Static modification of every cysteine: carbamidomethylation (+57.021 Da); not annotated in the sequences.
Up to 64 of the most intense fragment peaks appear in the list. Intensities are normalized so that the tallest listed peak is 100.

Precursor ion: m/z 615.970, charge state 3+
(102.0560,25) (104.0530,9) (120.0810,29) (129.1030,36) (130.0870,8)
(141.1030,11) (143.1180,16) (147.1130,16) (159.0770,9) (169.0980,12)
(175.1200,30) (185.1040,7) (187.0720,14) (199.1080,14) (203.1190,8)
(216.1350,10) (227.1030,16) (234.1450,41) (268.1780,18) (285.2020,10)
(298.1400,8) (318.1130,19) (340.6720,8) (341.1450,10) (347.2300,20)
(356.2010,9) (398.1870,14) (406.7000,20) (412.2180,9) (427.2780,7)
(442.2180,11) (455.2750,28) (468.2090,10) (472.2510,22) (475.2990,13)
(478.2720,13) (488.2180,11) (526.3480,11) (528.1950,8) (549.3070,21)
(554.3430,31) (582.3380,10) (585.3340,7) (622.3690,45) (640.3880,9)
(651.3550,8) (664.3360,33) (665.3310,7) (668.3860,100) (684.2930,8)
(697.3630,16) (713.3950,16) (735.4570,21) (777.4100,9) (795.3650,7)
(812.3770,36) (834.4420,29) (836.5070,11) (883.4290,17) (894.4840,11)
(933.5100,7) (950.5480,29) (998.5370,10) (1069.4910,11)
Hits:
* KRPAEDDAEGLDAMISK (0.99)
Backbone bonds with an ion: 13 of 16
Order not shown by the fragments: K1-R2, P3-E5
Interpreted peaks: Imm-E (102.0560); Imm-M (104.0530); y(1)-H2O (129.1030); y(1)-NH3 (130.0870); y(1) (147.1130); y(2)-H2O (216.1350); y(2) (234.1450); b(2)-NH3 (268.1780); b(2) (285.2020); int PAE (298.1400); int DAM (318.1130); b(6)-NH3²⁺ (340.6720); y(3) (347.2300); b(7)-NH3²⁺ (398.1870); b(7)²⁺ (406.7000); b(8)²⁺ (442.2180); y(4) (478.2720); int PAEDD (528.1950); y(5) (549.3070); a(5) (554.3430); b(5) (582.3380); y(6) (664.3360); b(6) (697.3630); y(7) (777.4100); b(7)-NH3 (795.3650); y(8) (834.4420); b(8) (883.4290); b(10) (1069.4910)

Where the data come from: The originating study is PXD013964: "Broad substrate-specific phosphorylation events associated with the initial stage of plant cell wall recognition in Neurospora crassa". Biological source: Neurospora crassa. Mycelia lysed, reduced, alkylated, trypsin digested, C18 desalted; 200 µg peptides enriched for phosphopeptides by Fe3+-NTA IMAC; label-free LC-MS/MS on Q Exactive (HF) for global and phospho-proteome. Recorded for this sample: strain: FGSC 2489; genotype: wild type; medium: Vogel's salts, pre-grown on 2% sucrose; treatment: D-xylose; dose: 2 mM; time: 2 minute. Digestion enzyme: trypsin.